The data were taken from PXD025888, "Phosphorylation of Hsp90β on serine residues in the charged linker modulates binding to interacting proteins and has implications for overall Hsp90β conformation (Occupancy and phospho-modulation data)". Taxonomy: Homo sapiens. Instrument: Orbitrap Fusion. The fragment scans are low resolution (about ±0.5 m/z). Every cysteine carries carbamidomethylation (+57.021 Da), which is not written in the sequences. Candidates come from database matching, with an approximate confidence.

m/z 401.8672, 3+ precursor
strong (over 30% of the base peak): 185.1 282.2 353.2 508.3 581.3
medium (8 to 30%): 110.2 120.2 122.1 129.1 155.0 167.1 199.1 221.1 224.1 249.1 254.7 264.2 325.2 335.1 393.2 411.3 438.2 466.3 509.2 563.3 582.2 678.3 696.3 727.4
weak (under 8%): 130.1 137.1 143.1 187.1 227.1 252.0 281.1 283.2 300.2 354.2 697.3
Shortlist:
- R[+10.0083]GELDDPEPR[+10.0083] [99%]
Mods: a heavy SILAC label on R1 and a heavy SILAC label on R10
Formula: C36[13C]12H78N8[15N]8O19
Mass error: +0.3 ppm
Cleavages seen: 8 of 9
From protein: Eukaryotic elongation factor 2 kinase (EEF2K, O00418)
Taxon: Homo sapiens
Measured neutral mass: 1202.580 Da
Residues the ladder does not order: R1-G2
Interpreted peaks: 185.1 y1; 282.2 y2; 411.3 y3; 508.3 y4; 254.7 y4(2+); 224.1 b2; 353.2 b3; 466.3 b4; 581.3 b5; 696.3 b6; 167.1 y1-18; 264.2 y2-18; 393.2 y3-18; 335.1 b3-18; 563.3 b5-18; 678.3 b6-18; 325.2 a3; 438.2 a4; 354.2 b3 13C; 582.2 b5 13C; 697.3 b6 13C